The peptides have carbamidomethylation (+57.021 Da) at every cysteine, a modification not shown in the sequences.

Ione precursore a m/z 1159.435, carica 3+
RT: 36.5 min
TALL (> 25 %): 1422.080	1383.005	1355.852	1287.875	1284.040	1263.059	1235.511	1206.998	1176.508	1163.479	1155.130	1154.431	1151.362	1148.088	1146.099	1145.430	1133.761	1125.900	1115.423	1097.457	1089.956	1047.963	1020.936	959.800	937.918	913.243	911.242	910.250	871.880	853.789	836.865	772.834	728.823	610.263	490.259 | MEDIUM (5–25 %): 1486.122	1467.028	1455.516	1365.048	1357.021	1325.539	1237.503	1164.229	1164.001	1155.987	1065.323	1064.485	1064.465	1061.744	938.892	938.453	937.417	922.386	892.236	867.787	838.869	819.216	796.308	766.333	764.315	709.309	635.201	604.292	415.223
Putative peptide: not identified
Measured neutral mass: 3475.283 Da

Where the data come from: Sample details: organism: Macaca fascicularis; material: sperm. Enzyme: trypsin. Spectra from timsTOF Pro.